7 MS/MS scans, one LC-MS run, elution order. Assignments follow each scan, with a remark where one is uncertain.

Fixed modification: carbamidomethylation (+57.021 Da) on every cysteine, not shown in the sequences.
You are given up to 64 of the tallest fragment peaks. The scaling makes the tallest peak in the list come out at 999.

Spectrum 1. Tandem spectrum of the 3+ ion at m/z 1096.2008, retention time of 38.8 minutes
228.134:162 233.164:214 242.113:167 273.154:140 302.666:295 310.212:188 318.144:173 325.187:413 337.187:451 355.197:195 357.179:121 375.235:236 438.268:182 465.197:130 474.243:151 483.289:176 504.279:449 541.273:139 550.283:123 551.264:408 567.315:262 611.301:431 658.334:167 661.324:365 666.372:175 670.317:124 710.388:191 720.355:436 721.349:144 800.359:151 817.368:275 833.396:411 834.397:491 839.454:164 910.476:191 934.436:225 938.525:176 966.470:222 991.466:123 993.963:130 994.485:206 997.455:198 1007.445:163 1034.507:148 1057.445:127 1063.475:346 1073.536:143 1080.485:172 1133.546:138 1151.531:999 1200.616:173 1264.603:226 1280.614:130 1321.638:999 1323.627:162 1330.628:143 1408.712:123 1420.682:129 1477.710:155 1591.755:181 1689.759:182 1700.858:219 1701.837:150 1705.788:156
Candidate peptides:
* YTAELM(ox)PLVYTPTVGAACQEYSLVHQNGR with an M+2 precursor (confidence 0.90)
Formula: C144H222N38O46S2
Backbone bonds with an ion: 10 of 28
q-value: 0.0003
Assigned peaks:
  474.24 y4
  611.30 y5 +H
  910.48 y8 +SLV
  1073.54 y9 +Y
  1330.63 y11 +QE
  1689.76 y15
  993.96 y18++ +PTV
  1280.61 y23++
  465.20 b4
  1034.51 b9
  318.14 b3-H2O

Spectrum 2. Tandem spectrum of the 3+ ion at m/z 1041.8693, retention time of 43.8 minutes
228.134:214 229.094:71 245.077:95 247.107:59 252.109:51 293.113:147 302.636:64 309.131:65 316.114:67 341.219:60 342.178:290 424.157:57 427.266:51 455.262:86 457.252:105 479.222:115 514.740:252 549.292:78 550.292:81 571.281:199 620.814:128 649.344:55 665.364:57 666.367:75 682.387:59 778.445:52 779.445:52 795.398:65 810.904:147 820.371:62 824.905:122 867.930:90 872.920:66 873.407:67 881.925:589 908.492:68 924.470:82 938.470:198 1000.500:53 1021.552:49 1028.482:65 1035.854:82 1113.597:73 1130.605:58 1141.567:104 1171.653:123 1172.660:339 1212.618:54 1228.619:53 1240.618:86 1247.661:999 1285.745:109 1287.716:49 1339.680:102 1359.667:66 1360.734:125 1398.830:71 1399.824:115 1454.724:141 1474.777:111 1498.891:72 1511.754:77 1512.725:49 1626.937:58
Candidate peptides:
* RVEAFGCHAIVVDGHNIPELLTAFETAR with an M+1 precursor (confidence 0.99)
Formula: C138H216N40O41S
Backbone bonds with an ion: 14 of 27
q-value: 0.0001
Assigned peaks:
  795.40 y7
  908.49 y8 +L
  1021.55 y9 +L
  1247.66 y11 +PE
  1360.73 y12 +I
  1474.78 y13 +N
  820.37 b7
  479.22 b8++ +H
  1028.48 b9 +A
  514.74 b9++
  1141.57 b10 +I
  571.28 b10++
  1240.62 b11 +V
  620.81 b11++
  1339.68 b12 +V
  1454.72 b13 +D
  1511.75 b14 +G
  824.91 b15++ +H
  881.93 b16++ +N
  938.47 b17++ +I
  872.92 b16-H2O++
  873.41 b16-NH3++
  1035.85 parent-NH3+++
  228.13 internal NI
  252.11 internal HN
  309.13 internal GHN
  424.16 internal DGHN

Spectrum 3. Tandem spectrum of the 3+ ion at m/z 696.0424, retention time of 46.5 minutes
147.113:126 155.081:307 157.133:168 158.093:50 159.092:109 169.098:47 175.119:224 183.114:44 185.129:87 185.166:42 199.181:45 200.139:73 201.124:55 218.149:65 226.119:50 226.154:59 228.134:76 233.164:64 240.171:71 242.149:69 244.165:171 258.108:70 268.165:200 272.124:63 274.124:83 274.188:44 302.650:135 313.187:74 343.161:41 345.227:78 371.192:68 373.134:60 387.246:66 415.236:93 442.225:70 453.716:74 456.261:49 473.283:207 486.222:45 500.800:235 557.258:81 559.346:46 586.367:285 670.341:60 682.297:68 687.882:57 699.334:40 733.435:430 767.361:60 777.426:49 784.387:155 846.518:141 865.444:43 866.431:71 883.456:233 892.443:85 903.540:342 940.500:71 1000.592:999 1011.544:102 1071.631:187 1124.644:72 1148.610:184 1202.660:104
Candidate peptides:
* ALQEDLNVMAPGLFIQAVR with an M+1 precursor (confidence 0.99)
Formula: C93H153N25O27S
Backbone bonds with an ion: 17 of 18
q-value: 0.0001
Assigned peaks:
  175.12 y1 +R
  274.19 y2 +V
  345.23 y3 +A
  473.28 y4 +Q
  586.37 y5 +I
  733.44 y6 +F
  846.52 y7 +L
  903.54 y8 +G
  1000.59 y9 +P
  500.80 y9++
  1071.63 y10 +A
  185.13 b2 +AL
  313.19 b3 +Q
  442.23 b4 +E
  557.26 b5 +D
  670.34 b6 +L
  784.39 b7 +N
  883.46 b8 +V
  158.09 y1-NH3
  456.26 y4-NH3
  767.36 b7-NH3
  865.44 b8-H2O
  866.43 b8-NH3
  157.13 a2
  155.08 internal PG
  169.10 internal AP
  200.14 internal LN-CO
  226.12 internal APG
  228.13 internal LN
  242.15 internal LQ
  258.11 internal QE
  268.17 internal PGL
  343.16 internal DLN
  371.19 internal LQE
  373.13 internal QED
  415.24 internal PGLF
  486.22 internal LQED

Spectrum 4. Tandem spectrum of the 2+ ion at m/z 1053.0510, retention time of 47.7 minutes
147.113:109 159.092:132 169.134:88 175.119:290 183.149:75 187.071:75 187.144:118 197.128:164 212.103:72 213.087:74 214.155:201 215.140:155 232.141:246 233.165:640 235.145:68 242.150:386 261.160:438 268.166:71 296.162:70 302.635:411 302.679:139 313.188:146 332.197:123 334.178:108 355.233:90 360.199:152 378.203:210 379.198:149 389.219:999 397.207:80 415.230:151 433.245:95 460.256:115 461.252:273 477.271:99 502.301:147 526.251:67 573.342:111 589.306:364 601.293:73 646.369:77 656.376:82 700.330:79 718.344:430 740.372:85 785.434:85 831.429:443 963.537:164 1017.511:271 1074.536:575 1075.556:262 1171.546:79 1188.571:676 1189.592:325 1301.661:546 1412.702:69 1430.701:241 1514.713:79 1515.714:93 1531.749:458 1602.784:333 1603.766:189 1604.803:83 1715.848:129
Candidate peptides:
* FIQLATELNGWLEQTQGR with an M+1 precursor (confidence 0.99)
Formula: C94H146N26O29
Backbone bonds with an ion: 16 of 17
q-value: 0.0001
Assigned peaks:
  175.12 y1 +R
  232.14 y2 +G
  360.20 y3 +Q
  461.25 y4 +T
  589.31 y5 +Q
  718.34 y6 +E
  831.43 y7 +L
  1017.51 y8 +W
  1074.54 y9 +G
  1188.57 y10 +N
  1301.66 y11 +L
  1430.70 y12 +E
  1531.75 y13 +T
  1602.78 y14 +A
  261.16 b2 +FI
  389.22 b3 +Q
  502.30 b4 +L
  573.34 b5 +A
  1171.55 y10-NH3
  1412.70 y12-H2O
  1514.71 y13-NH3
  656.38 b6-H2O
  233.17 a2
  214.16 internal IQ-CO
  242.15 internal IQ
  313.19 internal QLA
  355.23 internal IQL
  159.09 immonium W
  1515.71 y13-NH3 iso1

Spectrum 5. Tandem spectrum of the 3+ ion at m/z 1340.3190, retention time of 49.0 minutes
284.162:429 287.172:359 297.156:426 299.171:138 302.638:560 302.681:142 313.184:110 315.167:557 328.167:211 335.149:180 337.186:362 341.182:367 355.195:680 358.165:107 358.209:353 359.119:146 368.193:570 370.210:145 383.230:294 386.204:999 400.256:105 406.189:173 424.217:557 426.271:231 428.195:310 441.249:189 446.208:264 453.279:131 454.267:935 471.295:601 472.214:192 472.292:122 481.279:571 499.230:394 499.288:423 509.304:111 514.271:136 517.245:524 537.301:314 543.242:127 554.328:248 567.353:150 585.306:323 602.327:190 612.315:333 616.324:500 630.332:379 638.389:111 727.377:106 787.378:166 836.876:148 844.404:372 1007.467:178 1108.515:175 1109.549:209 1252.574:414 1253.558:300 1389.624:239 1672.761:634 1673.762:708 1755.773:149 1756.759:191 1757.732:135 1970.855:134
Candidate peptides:
* ALSGGLMPVSAVLANDEIM(ox)LTIMPGEHGSTYGGNPLACR with an M+3 precursor (confidence 0.45)
* ALSGGLMPVSAVLANDEIMLTIM(ox)PGEHGSTYGGNPLACR with an M+3 precursor (confidence 0.40)
Assigned peaks, assuming the first:
  335.15 y2 +CR
  406.19 y3 +A
  616.32 y5 +PL
  787.38 y7 +GN
  844.40 y8 +G
  1007.47 y9 +Y
  1108.52 y10 +T
  1252.57 y12 +GS
  1389.62 y13 +H
  1672.76 y16 +PGE
  836.88 y16++
  386.20 b5
  499.29 b6 +L
  630.33 b7 +M
  727.38 b8 +P
  368.19 b5-H2O
  481.28 b6-H2O
  612.32 b7-H2O
  358.21 a5
  471.30 a6
  284.16 internal PVS
  299.17 internal LAN
  315.17 internal LSGG
  328.17 internal MPV
  355.20 internal PVSA
  359.12 internal NDE
  441.25 internal LMPV
  454.27 internal PVSAV
  567.35 internal PVSAVL
  1673.76 y16 iso1

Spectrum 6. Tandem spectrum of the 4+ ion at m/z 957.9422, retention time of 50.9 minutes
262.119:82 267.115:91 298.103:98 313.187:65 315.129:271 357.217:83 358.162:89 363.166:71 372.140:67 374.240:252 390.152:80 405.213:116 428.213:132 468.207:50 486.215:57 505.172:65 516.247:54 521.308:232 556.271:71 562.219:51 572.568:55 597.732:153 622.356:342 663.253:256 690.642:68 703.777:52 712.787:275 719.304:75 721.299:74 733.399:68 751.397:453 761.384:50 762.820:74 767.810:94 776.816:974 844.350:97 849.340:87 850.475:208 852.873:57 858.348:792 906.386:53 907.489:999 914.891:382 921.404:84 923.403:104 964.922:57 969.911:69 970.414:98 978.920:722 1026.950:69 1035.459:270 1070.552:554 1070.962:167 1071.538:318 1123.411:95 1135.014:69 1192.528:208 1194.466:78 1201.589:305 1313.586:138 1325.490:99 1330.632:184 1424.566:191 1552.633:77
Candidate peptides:
* DHHDMSREDAMVQYLQIAQDLEMYGVETFNIK with an M+2 precursor (confidence 0.99)
Formula: C165H252N44O55S3
Backbone bonds with an ion: 21 of 31
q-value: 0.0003
Assigned peaks:
  374.24 y3 +NIK
  521.31 y4 +F
  622.36 y5 +T
  751.40 y6 +E
  850.48 y7 +V
  907.49 y8 +G
  1070.55 y9 +Y
  1201.59 y10 +M
  1330.63 y11 +E
  390.15 b3 +DHH
  1123.41 b9
  562.22 b9++
  1194.47 b10 +A
  597.73 b10++
  1325.49 b11 +M
  663.25 b11++
  1424.57 b12 +V
  712.79 b12++
  1552.63 b13 +Q
  776.82 b13++
  858.35 b14++ +Y
  572.57 b14+++
  914.89 b15++ +L
  978.92 b16++ +Q
  1035.46 b17++ +I
  690.64 b17+++
  1135.01 b19++ +AQ
  1192.53 b20++ +D
  1313.59 b22++ +LE
  357.22 y3-NH3
  372.14 b3-H2O
  703.78 b12-H2O++
  767.81 b13-H2O++
  849.34 b14-H2O++
  906.39 b15-NH3++
  969.91 b16-H2O++
  970.41 b16-NH3++
  1026.95 b17-NH3++
  262.12 internal FN
  313.19 internal QIA
  315.13 internal AQD
  358.16 internal DLE
  363.17 internal TFN
  405.21 internal QYL
  428.21 internal IAQD
  486.22 internal QDLE

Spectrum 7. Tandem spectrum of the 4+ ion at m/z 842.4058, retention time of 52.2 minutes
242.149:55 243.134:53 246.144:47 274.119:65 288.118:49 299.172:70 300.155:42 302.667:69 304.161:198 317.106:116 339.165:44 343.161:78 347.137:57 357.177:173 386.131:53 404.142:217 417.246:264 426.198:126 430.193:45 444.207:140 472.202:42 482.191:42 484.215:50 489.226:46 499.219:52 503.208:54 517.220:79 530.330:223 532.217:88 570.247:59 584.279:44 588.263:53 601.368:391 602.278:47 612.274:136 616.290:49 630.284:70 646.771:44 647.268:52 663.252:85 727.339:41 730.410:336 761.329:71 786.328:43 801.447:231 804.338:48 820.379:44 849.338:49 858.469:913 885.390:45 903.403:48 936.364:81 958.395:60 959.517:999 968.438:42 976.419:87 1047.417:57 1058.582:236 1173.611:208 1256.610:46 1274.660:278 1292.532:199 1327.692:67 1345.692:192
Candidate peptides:
* DLQSWMNTMNALVSSNDLATDVTGAEALIER with an M+1 precursor (confidence 0.95)
Formula: C141H229N39O52S2
Backbone bonds with an ion: 18 of 30
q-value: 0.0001
Assigned peaks:
  304.16 y2 +ER
  417.25 y3 +I
  530.33 y4 +L
  601.37 y5 +A
  730.41 y6 +E
  801.45 y7 +A
  858.47 y8 +G
  959.52 y9 +T
  1058.58 y10 +V
  1173.61 y11 +D
  1274.66 y12 +T
  1345.69 y13 +A
  357.18 b3 +DLQ
  444.21 b4 +S
  630.28 b5 +W
  761.33 b6 +M
  976.42 b8 +NT
  1292.53 b11 +MNA
  1327.69 y13-H2O
  339.17 b3-H2O
  426.20 b4-H2O
  612.27 b5-H2O
  242.15 internal LQ
  243.13 internal IE
  274.12 internal SW
  288.12 internal ATD
  299.17 internal NAL
  300.16 internal DLA
  343.16 internal NDL
  347.14 internal MNT
  404.14 internal SSND
  430.19 internal SNDL

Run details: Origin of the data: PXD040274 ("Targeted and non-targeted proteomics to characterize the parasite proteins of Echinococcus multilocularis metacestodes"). Sample organism: Echinococcus multilocularis. Recorded for this sample: material: metacestode vesicle tissue; method: nanoLC C18, Q Exactive, data-dependent label-free. Proteins were digested with trypsin. Ion dissociation was performed by HCD.